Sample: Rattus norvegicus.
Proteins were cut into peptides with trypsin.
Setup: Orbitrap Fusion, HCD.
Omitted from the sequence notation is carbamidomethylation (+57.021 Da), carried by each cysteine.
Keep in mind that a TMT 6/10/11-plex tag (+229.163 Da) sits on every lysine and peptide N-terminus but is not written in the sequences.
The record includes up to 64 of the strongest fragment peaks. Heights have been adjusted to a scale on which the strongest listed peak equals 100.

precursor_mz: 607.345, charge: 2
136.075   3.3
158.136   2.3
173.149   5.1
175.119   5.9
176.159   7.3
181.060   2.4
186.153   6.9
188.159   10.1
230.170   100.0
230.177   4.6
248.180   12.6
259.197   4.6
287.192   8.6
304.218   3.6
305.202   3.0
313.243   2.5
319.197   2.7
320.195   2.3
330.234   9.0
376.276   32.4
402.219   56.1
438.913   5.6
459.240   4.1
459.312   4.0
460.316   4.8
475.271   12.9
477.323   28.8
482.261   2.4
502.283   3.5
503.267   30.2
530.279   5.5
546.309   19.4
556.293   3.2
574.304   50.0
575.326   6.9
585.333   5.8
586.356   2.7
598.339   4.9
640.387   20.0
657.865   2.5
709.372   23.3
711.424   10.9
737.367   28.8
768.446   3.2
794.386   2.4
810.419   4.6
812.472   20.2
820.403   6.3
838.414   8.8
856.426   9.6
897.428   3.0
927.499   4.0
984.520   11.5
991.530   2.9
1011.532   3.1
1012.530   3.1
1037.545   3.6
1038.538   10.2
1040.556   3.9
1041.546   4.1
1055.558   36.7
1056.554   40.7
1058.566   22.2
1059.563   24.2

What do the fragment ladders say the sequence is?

The 2+ precursor at m/z 607.345 corresponds to a neutral mass of 1212.675 Da.

y series (read from the C-terminus; start 19.018, water plus a proton):
y1 376.276: +357.258 = K(+229.16)
y2 477.323: +101.047 = T
y3 640.387: +163.064 = Y
y4 711.424: +71.037 = A
y5 812.472: +101.048 = T
y6 927.499: +115.027 = D
Between the last y ion and the whole peptide (MH+): 286.18 = G with the terminal +229.16

b-ion series, N-terminus onward, starting at 1.007 (a proton):
b1 287.192: +286.185 = G with the terminal +229.16
b2 402.219: +115.027 = D
b3 503.267: +101.048 = T
b4 574.304: +71.037 = A
b5 737.367: +163.063 = Y
b6 838.414: +101.047 = T
The last b ion falls 357.26 short of MH+ minus water, which corresponds to K(+229.16)

The peptide in the match is GDTAYTK, at 1212.676 Da by calculation.

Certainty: 99%
Identified fragments: imm(Y) 136.075, whole tag 230.170, a1 259.197, b1 287.192, y1 376.276, b2 402.219, y2-H2O 459.312, a3 475.271, y2 477.323, b3 503.267, a4 546.309, b4-H2O 556.293, b4 574.304, precursor-H2O++ 598.339, y3 640.387, a5 709.372, y4 711.424, b5 737.367, a6 810.419, y5 812.472, b6-H2O 820.403, b6 838.414, y6 927.499